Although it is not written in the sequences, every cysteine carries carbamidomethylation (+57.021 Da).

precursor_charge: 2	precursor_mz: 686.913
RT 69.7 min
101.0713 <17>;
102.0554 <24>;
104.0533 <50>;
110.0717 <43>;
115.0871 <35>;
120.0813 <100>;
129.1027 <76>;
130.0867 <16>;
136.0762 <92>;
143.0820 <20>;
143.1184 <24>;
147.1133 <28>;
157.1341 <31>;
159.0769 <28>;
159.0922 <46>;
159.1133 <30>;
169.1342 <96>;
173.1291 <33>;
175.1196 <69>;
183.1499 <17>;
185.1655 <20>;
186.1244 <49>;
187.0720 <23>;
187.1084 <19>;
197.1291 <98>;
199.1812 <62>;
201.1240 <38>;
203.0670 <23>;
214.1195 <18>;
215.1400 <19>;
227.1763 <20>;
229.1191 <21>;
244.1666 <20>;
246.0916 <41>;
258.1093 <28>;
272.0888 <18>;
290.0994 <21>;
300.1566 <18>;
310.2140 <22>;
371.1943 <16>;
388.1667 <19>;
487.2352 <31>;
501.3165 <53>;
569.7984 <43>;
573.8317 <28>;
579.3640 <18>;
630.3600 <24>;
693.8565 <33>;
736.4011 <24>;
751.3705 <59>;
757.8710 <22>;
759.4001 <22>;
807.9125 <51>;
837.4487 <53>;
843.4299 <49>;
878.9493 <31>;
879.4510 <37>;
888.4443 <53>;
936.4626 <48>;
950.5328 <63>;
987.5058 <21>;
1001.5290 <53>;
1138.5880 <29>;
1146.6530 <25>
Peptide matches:
#1 LIPVITFANGLSK (prob. 0.99)
Elemental formula: C65H109N15O17
Calculated monoisotopic mass: 1371.8126 Da
Explained intensity: 21%
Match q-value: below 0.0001
Precursor neutral mass: 1371.811 Da
Stretches of unproven order: P3-V4, F7-S12
Identified fragments:
120.0813 → imm F
129.1027 → y1-H2O+
950.5328 → y9+
199.1812 → a2+
837.4487 → y8+
573.8317 → y11++
147.1133 → y1+
1146.6530 → y11+
736.4011 → y7+
227.1763 → b2+
130.0867 → y1-NH3+

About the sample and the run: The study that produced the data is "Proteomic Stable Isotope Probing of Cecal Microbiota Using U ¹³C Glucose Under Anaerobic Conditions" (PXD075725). The sample: organism: mouse cecal microbiota; treatment: 100% U-13C glucose labelling; medium: deoxygenated M9 medium with 0.3 g/L sodium thioglycolate; setting: anaerobic incubation. The digest was prepared with trypsin. The instrument in this experiment was Orbitrap Fusion Lumos; ions were fragmented by HCD.